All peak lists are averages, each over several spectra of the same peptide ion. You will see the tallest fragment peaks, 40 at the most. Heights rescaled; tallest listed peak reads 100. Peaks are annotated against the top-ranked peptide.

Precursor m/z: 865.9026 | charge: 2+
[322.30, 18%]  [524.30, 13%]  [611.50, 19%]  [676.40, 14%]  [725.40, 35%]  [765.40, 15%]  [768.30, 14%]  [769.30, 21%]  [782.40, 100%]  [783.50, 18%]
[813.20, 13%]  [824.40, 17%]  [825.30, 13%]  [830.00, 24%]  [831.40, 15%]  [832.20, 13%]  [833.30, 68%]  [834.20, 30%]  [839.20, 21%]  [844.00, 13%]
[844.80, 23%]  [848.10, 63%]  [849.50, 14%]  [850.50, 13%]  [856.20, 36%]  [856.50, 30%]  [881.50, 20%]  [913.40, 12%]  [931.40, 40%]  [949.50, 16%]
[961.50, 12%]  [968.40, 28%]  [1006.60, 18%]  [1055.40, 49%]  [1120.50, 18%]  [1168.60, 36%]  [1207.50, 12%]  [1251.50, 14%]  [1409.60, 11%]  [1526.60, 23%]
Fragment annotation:
322.30	y2
524.30	y4
611.50	y5
725.40	y6
782.40	y7
881.50	y8
968.40	y9
1055.40	y10
1168.60	y11
676.40	b6
949.50	b9
1006.60	b10
1120.50	b11
1207.50	b12
1409.60	b14
931.40	b9-H2O
783.50	y7 isotope
Top hit: DSNFVLSSVGNSSDFR, confident, 99%
Modified residues: none | Intensity explained: 47% | Taxon: Schizosaccharomyces pombe

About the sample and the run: Sample species: Schizosaccharomyces pombe. Fragmentation by CID. MS2 resolution: low (0.5 m/z tolerance).